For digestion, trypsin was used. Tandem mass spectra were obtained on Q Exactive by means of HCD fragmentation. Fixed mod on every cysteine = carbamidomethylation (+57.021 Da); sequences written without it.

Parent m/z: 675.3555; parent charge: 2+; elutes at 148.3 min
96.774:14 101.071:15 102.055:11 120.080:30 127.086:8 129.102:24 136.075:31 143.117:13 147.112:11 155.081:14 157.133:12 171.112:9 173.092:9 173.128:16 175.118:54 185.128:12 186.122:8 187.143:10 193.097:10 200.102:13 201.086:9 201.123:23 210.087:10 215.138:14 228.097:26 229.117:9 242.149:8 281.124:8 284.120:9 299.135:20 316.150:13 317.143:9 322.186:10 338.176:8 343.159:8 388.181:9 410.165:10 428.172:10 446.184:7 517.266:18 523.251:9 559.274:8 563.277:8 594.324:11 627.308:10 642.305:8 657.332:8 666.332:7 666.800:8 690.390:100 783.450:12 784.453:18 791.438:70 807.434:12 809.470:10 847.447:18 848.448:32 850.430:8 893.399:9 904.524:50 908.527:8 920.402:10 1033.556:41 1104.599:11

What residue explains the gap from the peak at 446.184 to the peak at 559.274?
The spacing of 113.090 matches leucine or isoleucine (L/I), whose residue mass is 113.084.

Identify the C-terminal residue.
Arginine, symbol R.

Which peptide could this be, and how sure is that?
- GSTAELTPLAAYR 99%

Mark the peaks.
690.39 → y6+
791.44 → y7+
175.12 → y1+
904.52 → y8+
1033.56 → y9+
136.08 → immonium Y
228.10 → b3-H2O+
299.14 → b4-H2O+
155.08 → int(TA-H2O)
215.14 → int(LT)
157.13 → int(LA-CO)
185.13 → int(LA)
594.32 → y11-H2O++
102.06 → immonium E
1104.60 → y10+
187.14 → int(LT-CO)
428.17 → b5-H2O+
173.09 → int(TA)
317.14 → b4+
201.09 → int(AE)
642.31 → b7-H2O+
338.18 → y2+
559.27 → b6+
446.18 → b5+

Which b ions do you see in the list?
b4, b5 and b6.